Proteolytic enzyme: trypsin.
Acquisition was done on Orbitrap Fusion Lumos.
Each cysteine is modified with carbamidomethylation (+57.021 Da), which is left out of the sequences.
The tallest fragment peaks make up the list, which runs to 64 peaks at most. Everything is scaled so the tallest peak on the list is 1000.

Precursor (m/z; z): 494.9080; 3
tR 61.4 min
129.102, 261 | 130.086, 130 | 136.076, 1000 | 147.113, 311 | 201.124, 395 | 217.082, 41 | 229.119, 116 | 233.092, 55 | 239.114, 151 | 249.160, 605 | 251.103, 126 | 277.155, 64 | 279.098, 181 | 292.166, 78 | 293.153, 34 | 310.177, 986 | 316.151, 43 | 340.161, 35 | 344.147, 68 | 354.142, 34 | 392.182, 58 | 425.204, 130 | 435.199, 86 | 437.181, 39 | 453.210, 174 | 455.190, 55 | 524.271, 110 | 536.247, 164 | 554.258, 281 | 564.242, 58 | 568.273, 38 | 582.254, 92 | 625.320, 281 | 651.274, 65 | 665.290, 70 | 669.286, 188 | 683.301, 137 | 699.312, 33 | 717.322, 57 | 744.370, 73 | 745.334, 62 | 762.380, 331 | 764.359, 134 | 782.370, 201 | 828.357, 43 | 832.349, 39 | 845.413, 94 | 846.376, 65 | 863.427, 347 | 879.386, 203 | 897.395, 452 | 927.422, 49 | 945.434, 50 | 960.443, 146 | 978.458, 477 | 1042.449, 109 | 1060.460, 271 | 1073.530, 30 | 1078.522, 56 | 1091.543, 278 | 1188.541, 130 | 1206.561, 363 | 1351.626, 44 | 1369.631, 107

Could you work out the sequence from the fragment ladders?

From precursor m/z 494.9080 and charge 3+, the neutral mass comes to 1481.702 Da.

Here is the y series, read from the C-terminus and starting from water plus a proton (19.018):
y1 147.113: +128.095 = K
y2 310.177: +163.064 = Y
y3 425.204: +115.027 = D
y4 524.271: +99.067 = V
y5 625.320: +101.049 = T
y6 762.380: +137.060 = H
y7 863.427: +101.047 = T
y8 978.458: +115.031 = D
y9 1091.543: +113.085 = L/I
y10 1206.561: +115.018 = D
y11 1369.631: +163.070 = Y
From the last y ion to the whole peptide (MH+): 113.08 = L/I

In the b series, reading runs from the N-terminus and begins at a proton (1.007):
b2 277.155: +276.148 = tentatively L/I + Y, order unknown
b3 392.182: +115.027 = D

The peptide comes out as LYDLDTHTVDYK, calculated mass 1481.704 Da. The ladders do not distinguish L from I.

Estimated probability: 99%
Peak labels:
- 147.113: y1
- 310.177: y2
- 425.204: y3
- 524.271: y4
- 625.320: y5
- 762.380: y6
- 863.427: y7
- 978.458: y8
- 1091.543: y9
- 1206.561: y10
- 1369.631: y11
- 277.155: b2
- 392.182: b3
- 129.102: y1-H2O
- 130.086: y1-NH3
- 292.166: y2-H2O
- 293.153: y2-NH3
- 744.370: y6-H2O
- 845.413: y7-H2O
- 960.443: y8-H2O
- 1073.530: y9-H2O
- 1351.626: y11-H2O
- 249.160: a2
- 201.124: internal-TV
- 217.082: internal-DT
- 229.119: internal-DL
- 239.114: internal-TH
- 251.103: internal-YD-CO
- 279.098: internal-YD
- 316.151: internal-TVD
- 340.161: internal-THT
- 344.147: internal-DLD
- 354.142: internal-DTH
- 453.210: internal-HTVD
- 455.190: internal-DTHT
- 136.076: imm(Y)